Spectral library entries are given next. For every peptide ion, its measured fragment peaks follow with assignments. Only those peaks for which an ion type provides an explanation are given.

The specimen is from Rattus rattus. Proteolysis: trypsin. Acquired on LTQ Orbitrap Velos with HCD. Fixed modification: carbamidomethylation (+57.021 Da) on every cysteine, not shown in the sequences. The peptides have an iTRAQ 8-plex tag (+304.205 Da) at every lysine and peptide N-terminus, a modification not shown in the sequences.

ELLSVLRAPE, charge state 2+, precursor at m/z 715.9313
729.446   25 "b4-H2O+"
660.423   13 "b3+"
585.338   10 "y5+"
547.338   39 "b2+"
519.340   13 "a2+"
472.252   10 "y4+"
456.295   13 "SVLR internal"
434.253   100 "b1+"
406.260   12 "a1+"
316.151   10 "y3+"
314.206   17 "LLS internal"
305.211   11 "whole tag"
300.192   14 "LSV internal"
296.197   27 "LLS-H2O internal"
282.181   26 "LSV-H2O internal"
245.113   94 "y2+"
112.087   32 "imm(R-NH3)"
102.055   11 "imm(E)"
Estimated probability: 99%